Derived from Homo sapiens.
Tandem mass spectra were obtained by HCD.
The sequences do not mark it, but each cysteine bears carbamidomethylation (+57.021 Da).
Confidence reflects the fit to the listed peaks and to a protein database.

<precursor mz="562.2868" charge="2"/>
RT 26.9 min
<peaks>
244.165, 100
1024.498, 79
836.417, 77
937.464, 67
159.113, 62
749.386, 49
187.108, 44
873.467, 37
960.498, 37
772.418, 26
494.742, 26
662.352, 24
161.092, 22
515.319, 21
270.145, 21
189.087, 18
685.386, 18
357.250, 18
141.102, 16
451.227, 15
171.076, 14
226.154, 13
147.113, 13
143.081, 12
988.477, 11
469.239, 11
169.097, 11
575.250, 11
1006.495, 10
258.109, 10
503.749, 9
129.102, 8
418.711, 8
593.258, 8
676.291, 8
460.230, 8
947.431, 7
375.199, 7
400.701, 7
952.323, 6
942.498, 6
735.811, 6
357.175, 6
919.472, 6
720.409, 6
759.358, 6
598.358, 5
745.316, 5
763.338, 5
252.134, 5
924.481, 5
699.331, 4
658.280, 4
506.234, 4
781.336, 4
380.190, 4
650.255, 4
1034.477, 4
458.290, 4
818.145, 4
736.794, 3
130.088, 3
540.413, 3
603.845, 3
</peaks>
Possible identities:
  VSTSSM[Oxidation]GTLPK (near certain, 99%)
Mods: oxidation on M6 | Intensity explained: 78% | Protein: Hydroxymethylglutaryl-CoA lyase, mitochondrial (HMGCL, P35914) | Residues: 21-31
Fragment matches: y1+ 147.11, y2+ 244.17, y3+ 357.25, y5+ 515.32, y6+ 662.35, y7+ 749.39, y7++ 375.20, y8+ 836.42, y8++ 418.71, y9+ 937.46, y9++ 469.24, y10+ 1024.50, b2+ 187.11, y1-H2O+ 129.10, y1-NH3+ 130.09, y2-H2O+ 226.15, y6-CH4SO+ 598.36, y7-CH4SO+ 685.39, y8-CH4SO+ 772.42, y9-CH4SO+ 873.47, y9-H2O++ 460.23, y10-CH4SO+ 960.50, y10-H2O+ 1006.50, y10-H2O++ 503.75, b2-H2O+ 169.10, b3-H2O+ 270.15, b4-H2O+ 357.18, a2+ 159.11, ST-CO internal 161.09, ST-H2O internal 171.08, ST internal 189.09